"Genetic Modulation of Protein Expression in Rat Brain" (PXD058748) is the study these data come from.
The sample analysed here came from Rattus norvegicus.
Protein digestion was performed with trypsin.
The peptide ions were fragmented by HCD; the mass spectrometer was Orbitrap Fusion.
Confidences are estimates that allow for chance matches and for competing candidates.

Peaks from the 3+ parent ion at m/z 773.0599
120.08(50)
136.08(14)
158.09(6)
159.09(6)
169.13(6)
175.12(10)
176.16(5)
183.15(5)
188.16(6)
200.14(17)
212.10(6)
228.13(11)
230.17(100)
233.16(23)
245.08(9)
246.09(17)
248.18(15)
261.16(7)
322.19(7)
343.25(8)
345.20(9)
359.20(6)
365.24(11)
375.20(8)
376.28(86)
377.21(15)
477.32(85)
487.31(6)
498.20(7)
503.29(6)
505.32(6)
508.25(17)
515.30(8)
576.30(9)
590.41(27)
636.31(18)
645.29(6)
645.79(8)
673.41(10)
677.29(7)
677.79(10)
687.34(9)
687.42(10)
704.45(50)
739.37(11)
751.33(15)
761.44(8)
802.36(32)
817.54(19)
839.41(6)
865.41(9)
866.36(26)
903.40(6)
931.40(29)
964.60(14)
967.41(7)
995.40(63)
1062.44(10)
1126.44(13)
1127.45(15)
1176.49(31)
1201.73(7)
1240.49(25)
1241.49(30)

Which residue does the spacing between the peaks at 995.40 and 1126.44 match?
A gap of 131.04 fits methionine (M), residue mass 131.04.

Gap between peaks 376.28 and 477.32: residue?
The step is 101.04; threonine (T) has residue mass 101.05 and matches it.

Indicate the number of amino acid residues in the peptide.
Peptide length = 15 residues.

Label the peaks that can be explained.
y1	376.28
y2	477.32
y3	590.41
y4	704.45
y5	817.54
y6	964.60
b1	377.21
b2	508.25
b3	636.31
b4	751.33
b5	866.36
b6	995.40
b7	1126.44
b8	1240.49
y4-NH3	687.42
b4-CH4SO	687.34
b5-CH4SO	802.36
b6-CH4SO	931.40
b7-CH4SO	1062.44
b8-CH4SO	1176.49
a6	967.41
NI-CO internal	200.14
NI internal	228.13
IF-CO internal	233.16
DE internal	245.08
MN internal	246.09
IF internal	261.16
NIF internal	375.20
imm F	120.08
tag ion	230.17
b7 isotope	1127.45
b8 isotope	1241.49

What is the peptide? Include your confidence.
(tmt)-M(ox)MQDDEMNIFINLTK(tmt)
Match probability: 0.95

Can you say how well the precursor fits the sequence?
m/z (calc) = 773.0596; error = +0.4 ppm.

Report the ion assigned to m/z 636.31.
The annotation at m/z 636.31 is b3, which stands for the first 3 residues (MMQ), charge 1+.